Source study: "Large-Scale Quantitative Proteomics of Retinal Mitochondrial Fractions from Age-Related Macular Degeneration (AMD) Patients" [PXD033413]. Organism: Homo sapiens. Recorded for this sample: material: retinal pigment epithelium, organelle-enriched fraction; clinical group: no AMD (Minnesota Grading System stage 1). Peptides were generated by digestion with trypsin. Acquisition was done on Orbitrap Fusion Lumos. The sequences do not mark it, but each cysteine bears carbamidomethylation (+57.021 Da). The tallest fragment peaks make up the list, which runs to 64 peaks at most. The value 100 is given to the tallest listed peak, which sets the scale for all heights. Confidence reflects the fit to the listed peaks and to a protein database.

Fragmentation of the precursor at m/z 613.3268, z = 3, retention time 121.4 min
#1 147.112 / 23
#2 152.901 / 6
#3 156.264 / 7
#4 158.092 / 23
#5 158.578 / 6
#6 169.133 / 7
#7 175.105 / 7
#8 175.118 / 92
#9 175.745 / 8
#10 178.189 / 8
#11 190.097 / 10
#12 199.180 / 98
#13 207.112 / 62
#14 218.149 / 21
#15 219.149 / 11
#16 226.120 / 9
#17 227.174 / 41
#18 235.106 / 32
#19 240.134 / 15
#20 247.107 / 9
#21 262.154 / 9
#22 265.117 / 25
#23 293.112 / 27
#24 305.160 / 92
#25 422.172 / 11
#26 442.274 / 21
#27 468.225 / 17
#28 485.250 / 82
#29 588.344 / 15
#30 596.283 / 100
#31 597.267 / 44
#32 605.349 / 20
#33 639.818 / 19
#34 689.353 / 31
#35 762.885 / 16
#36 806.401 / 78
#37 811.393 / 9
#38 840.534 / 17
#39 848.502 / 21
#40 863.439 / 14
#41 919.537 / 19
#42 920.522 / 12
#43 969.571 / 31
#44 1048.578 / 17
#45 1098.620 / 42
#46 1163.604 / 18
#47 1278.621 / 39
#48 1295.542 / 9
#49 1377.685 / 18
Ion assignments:
y1 +K	147.112
y2 +A	218.149
y5 +RDV	588.344
y7 +FI	848.502
y8 +A	919.537
y9 +E	1048.578
y10 +D	1163.604
y11 +D	1278.621
y11^2+	639.818
y12 +V	1377.685
y12^2+	689.353
y13^2+ +F	762.885
y14^2+ +S	806.401
b2 +LL	227.174
a2	199.180
Match: LLSFVDDEAFIRDVAK
Confidence in the match: 99%
Other candidates: none in contention
Protein's organism: Homo sapiens; Observed mass: 1836.959 Da